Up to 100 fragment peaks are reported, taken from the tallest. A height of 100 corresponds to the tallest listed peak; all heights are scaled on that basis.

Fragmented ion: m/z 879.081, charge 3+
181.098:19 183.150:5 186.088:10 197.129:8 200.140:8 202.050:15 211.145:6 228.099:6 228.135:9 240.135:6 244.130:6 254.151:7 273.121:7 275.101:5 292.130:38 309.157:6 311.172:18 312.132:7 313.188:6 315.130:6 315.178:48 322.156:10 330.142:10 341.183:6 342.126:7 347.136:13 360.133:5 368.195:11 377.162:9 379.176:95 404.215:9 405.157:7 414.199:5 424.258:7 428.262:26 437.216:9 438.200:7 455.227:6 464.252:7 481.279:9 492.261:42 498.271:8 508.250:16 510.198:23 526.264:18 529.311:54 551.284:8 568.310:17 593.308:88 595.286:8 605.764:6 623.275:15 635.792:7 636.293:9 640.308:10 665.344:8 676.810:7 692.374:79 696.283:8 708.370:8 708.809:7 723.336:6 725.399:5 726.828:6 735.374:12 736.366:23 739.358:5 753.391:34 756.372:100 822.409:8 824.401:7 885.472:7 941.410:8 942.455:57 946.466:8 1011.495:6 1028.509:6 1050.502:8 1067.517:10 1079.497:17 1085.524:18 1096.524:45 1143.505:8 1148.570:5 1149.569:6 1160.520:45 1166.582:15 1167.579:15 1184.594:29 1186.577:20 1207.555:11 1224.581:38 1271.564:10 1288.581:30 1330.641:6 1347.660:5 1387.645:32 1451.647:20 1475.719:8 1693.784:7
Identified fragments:
322.156 → y2
379.176 → y3
492.261 → y4
593.308 → y5
756.372 → y6
942.455 → y7
1160.520 → y8
1288.581 → y9
1451.647 → y10
186.088 → b3
273.121 → b4
330.142 → b5
526.264 → b7
640.308 → b8
753.391 → b9
1028.509 → b12
1085.524 → b13
1184.594 → b14
1347.660 → b15
1475.719 → b16
1693.784 → b17
315.178 → y3-CH4SO
428.262 → y4-CH4SO
529.311 → y5-CH4SO
692.374 → y6-CH4SO
1143.505 → y8-NH3
1224.581 → y9-CH4SO
1271.564 → y9-NH3
635.792 → y9-H2O^2
1387.645 → y10-CH4SO
1096.524 → y18-NH3^2
312.132 → b5-H2O
508.250 → b7-H2O
623.275 → b8-NH3
735.374 → b9-H2O
736.366 → b9-NH3
822.409 → b10-H2O
1067.517 → b13-H2O
1166.582 → b14-H2O
1167.579 → b14-NH3
1330.641 → b15-NH3
498.271 → a7
725.399 → a9
197.129 → int PV
200.140 → int NI-CO
228.135 → int NI
244.130 → int SGV
254.151 → int GPV
292.130 → int YQ
311.172 → int PVN
341.183 → int SGPV
347.136 → int QW(diox)
368.195 → int GPVN
377.162 → int W(diox)W-CO
405.157 → int W(diox)W
424.258 → int PVNI
510.198 → int YQW(diox)
696.283 → int YQW(diox)W
636.293 → y9-H2O^2 M+1
ID: GGASGPVNISTSGVYQW(diox)WYTIGM(ox)R, probability 90%
Formula: C117H171N31O37S | Calculated monoisotopic mass: 2634.2173 Da | Matched intensity: 80% | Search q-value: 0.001 | From protein: Photosystem I P700 chlorophyll a apoprotein A2 (psaB, P09144) | Location: 108-131 | Precursor neutral mass: 2634.221 Da | Order not shown by the fragments: G1-A3, P6-V7, S10-S12, M23-R24

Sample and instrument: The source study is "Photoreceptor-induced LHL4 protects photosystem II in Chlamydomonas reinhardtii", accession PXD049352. Source species: Chlamydomonas reinhardtii. Enzyme: trypsin. These spectra were measured on Orbitrap Exploris 480.